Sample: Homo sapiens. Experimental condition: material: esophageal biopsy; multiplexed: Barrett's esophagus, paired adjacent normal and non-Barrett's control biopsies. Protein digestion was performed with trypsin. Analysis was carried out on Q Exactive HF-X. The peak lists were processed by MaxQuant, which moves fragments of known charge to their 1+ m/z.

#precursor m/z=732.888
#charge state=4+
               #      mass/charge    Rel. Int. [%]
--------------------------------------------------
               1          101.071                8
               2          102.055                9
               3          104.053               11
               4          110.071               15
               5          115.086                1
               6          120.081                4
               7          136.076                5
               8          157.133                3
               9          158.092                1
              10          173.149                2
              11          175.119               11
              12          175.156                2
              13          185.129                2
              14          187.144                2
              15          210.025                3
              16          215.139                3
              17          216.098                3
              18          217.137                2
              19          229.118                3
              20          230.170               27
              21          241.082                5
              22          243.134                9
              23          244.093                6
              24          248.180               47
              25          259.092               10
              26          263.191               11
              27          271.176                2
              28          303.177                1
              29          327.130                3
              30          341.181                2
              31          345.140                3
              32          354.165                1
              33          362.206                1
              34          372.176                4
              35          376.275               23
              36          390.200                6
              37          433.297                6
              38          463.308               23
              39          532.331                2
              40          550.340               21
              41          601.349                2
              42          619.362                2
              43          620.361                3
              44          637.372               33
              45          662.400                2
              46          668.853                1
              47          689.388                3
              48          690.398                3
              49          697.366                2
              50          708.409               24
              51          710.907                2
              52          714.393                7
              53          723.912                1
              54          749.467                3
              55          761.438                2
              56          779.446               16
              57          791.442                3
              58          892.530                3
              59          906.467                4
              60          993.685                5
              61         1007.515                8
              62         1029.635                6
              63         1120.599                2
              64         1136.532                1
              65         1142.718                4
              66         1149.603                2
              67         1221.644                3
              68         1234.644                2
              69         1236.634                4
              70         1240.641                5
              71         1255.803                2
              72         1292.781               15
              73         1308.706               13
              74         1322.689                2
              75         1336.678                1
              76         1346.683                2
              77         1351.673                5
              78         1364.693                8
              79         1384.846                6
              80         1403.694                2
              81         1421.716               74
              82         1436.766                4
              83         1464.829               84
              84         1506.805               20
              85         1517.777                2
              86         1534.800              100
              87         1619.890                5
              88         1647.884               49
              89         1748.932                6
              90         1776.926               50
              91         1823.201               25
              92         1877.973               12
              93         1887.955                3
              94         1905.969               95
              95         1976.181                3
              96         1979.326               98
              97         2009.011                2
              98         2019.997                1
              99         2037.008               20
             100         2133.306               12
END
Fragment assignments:
376.275 → y1 +K[TMT6plex]
463.308 → y2 +S
550.340 → y3 +S
637.372 → y4 +S
708.409 → y5 +A
779.446 → y6 +A
892.530 → y7 +L
1221.644 → y22(2+)
390.200 → b1 +[TMT6plex]-C[Carbamidomethyl]
714.393 → b4 +PAR
1149.603 → b9
1236.634 → b10 +S
1364.693 → b11 +Q
1421.716 → b12 +G
1534.800 → b13 +L
1647.884 → b14 +L
1776.926 → b15 +E
1905.969 → b16 +E
2037.008 → b17 +M
532.331 → y3-H2O
619.362 → y4-H2O
690.398 → y5-H2O
761.438 → y6-H2O
697.366 → b4-NH3
1346.683 → b11-H2O
1403.694 → b12-H2O
1517.777 → b13-NH3
1887.955 → b16-H2O
2019.997 → b17-NH3
362.206 → a1
1506.805 → a13
1619.890 → a14
1748.932 → a15
1877.973 → a16
2009.011 → a17
157.133 → LA-CO internal
185.129 → LA internal
215.139 → LE-CO internal
216.098 → SQ internal
241.082 → EE-H2O internal
243.134 → LE internal
259.092 → EE internal
354.165 → LEE-H2O internal
372.176 → LEE internal
101.071 → Q immonium
102.055 → E immonium
104.053 → M immonium
230.170 → intact tag
ID: [TMT6plex]-C[Carbamidomethyl]PARPPPSGSQGLLEEMLAASSSK[TMT6plex] (prob. 0.99)
Formula: C119[13C]8H212N32[15N]2O40S2; Matched intensity: 61%; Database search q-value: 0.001; Protein's organism: Homo sapiens; Precursor neutral mass: 2927.523 Da; Residues whose order the peaks leave open: A3-R4, P5-G9